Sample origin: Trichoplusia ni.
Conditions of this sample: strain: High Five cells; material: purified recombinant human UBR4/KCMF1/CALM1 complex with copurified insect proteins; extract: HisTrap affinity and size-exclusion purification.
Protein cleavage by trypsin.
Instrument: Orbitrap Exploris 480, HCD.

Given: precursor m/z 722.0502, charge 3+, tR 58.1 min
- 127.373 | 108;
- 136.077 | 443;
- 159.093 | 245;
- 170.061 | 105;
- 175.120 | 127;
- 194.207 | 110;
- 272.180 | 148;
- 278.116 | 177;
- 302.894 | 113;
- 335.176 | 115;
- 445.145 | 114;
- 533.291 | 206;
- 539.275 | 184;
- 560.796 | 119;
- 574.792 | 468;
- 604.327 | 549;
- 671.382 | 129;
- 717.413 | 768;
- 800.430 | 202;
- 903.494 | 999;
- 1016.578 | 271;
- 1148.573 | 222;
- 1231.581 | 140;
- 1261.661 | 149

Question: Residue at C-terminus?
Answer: Arginine (R)

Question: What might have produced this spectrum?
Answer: KRAESVEYNALWLANMLR 99%

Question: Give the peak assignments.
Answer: imm. Y 136.077, imm. W 159.093, y1+ 175.120, internal YN 278.116, y4+ 533.291, b9++ 539.275, b10++ 574.792, y5+ 604.327, b6+ 671.382, y6+ 717.413, b7+ 800.430, y7+ 903.494, y8+ 1016.578, b10+ 1148.573, b11+ 1261.661

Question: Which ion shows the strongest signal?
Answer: Identity of m/z 903.494: y7+ - the last 7 residues (WLANMLR), charge 1+.

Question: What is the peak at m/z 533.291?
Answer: At m/z 533.291 the ion is y4+, which denotes the last 4 residues (NMLR), charge 1+.

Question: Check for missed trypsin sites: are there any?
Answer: No cut occurred after K1 and R2, so the count is 2.